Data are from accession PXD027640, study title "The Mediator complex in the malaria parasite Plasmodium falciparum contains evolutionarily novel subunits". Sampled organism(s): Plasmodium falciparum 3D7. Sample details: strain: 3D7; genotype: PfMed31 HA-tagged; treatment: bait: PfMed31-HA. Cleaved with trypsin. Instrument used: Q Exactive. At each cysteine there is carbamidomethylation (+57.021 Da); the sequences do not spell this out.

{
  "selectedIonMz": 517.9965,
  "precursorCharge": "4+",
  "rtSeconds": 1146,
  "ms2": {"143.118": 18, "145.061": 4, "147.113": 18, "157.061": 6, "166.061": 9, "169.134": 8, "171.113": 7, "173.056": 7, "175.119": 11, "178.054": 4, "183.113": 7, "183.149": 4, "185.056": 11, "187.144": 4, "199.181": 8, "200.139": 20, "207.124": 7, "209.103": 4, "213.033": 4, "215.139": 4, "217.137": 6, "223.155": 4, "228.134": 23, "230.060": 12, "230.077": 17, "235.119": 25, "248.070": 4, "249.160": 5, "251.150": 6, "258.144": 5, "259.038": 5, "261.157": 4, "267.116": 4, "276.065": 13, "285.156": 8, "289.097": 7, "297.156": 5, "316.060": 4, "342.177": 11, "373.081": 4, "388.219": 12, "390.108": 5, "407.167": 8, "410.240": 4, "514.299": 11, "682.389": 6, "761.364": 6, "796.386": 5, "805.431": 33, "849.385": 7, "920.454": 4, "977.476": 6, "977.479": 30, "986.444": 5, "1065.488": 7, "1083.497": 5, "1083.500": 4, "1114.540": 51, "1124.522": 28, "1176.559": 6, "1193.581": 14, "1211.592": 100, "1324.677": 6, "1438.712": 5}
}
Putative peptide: GACDGGLNIPHGN[Deamidated]NRFPGSK
Est. probability: 0.90
Other contenders: GACDGGLNIPHGNN[Deamidated]RFPGSK (confidence 0.05)
The doubt is over which residue is modified.
Modified residues: deamidation on N13
Share of listed intensity explained: 50%
Cleavages seen: 10 of 19
Source protein: 60S ribosomal protein L5, putative (PF3D7_1424100, Q8ILL3)
Organism: Plasmodium falciparum
Order not fixed by the main ion series: G1-C3, D4-L7, N14-F16, P17-S19
Assigned peaks (first sequence): 147.113 (y_1), 388.219 (y_4), 805.431 (y_7), 920.454 (y_8), 977.479 (y_9), 1114.540 (y_10), 1211.592 (y_11), 1324.677 (y_12), 1438.712 (y_13), 289.097 (b_3), 1193.581 (y_11-18), 228.134 (internal-GGL), 230.077 (internal-DGG), 285.156 (internal-GLN), 342.177 (internal-GGLN), 390.108 (internal-CDGG), 407.167 (internal-PHGN[Deamidated])